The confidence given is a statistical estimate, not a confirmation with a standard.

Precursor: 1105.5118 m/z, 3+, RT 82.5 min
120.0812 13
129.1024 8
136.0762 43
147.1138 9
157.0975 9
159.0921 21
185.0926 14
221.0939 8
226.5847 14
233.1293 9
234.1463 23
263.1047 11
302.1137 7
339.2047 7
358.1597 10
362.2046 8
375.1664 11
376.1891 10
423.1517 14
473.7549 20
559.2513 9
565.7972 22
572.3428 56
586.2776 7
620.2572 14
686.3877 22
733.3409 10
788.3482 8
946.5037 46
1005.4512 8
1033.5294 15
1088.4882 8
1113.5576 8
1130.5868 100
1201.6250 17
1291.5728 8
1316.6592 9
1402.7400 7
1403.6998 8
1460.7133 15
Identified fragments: imm F (120.0812) | y1-18 (129.1024) | imm Y (136.0762) | y1 (147.1138) | internal PS-28 (157.0975) | imm W (159.0921) | internal PS (185.0926) | internal YG (221.0939) | y2 (234.1463) | b2 (263.1047) | internal WD (302.1137) | internal PLQ (339.2047) | internal DLE (358.1597) | y3 (362.2046) | internal PYN (375.1664) | b3 (376.1891) | internal YGSD (423.1517) | y8(2+) (473.7549) | internal PSPYN (559.2513) | y10(2+) (565.7972) | y5 (572.3428) | b5 (620.2572) | y6 (686.3877) | b6 (733.3409) | y8 (946.5037) | b9 (1005.4512) | y9 (1033.5294) | b10-18 (1088.4882) | y10-17 (1113.5576) | y10 (1130.5868) | y11 (1201.6250) | b12 (1291.5728) | y12 (1316.6592) | y13 (1403.6998) | y14 (1460.7133)
Top hit: FDLEDLGNTTGQWDVYGSDAPSPYNPLQSK
Certainty: 99%
Error: +2.5 ppm | Matched intensity: 93% | Cleavage: one end was not made by the enzyme | Order not fixed by the main ion series: F1-D2, E4-D5, G7-T9, T10-Q12, W13-Y16, P23-Y24, P26-L27

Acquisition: The specimen is from Arabidopsis thaliana. Thylakoid proteins reduced (TCEP), alkylated (iodoacetamide), trypsin in-solution digest, C18 desalting; nano-LC (Ultimate 3000, PepMap C18) on Orbitrap Exploris 240 with a long acetonitrile gradient; 15N metabolic labelling for turnover. The sample: strain: Col-0; genotype: wild type; treatment: 15N metabolic labelling. The enzyme used for digestion was trypsin. For these measurements the instrument was Orbitrap Exploris 240 and fragmentation was done by HCD.